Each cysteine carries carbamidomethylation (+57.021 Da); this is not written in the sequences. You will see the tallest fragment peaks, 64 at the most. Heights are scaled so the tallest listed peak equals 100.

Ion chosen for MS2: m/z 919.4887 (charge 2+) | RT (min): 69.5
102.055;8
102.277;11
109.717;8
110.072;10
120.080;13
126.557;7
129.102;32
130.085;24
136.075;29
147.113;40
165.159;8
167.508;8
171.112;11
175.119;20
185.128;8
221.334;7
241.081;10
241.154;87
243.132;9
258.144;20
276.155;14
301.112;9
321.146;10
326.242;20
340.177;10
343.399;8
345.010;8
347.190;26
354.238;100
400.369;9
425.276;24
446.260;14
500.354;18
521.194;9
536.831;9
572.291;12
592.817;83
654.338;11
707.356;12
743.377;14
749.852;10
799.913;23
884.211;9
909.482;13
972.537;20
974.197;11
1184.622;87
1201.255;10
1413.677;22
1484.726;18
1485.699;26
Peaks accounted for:
147.113	y1
276.155	y2
347.190	y3
446.260	y4
972.537	y9
1184.622	y11
592.817	y11++
1413.677	y13
707.356	y13++
1484.726	y14
241.154	b2
354.238	b3
425.276	b4
654.338	b6
129.102	y1-H2O
130.085	y1-NH3
258.144	y2-H2O
326.242	a3
171.112	internal AV
185.128	internal LA
301.112	internal AND
102.055	imm(E)
Shortlist:
  (fo)-IVLANDPDADRLAVAEK (90%)
Formula: C79H132N22O28
Matched intensity: 66%
Bond coverage: 9 of 16
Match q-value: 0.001
From protein: Phosphopentomutase (PGM2, Q96G03)
Species: Homo sapiens
Neutral mass: 1836.963 Da
Residues whose order the peaks leave open: I1-V2, N5-D6, P7-D8, A9-A13

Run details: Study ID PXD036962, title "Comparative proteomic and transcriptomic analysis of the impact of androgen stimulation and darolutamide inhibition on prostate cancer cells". Sample species: Homo sapiens. The sample: strain: VCaP; material: prostate cancer cell line. Digestion was done with trypsin. Fragmentation: HCD; instrument: Q Exactive Plus.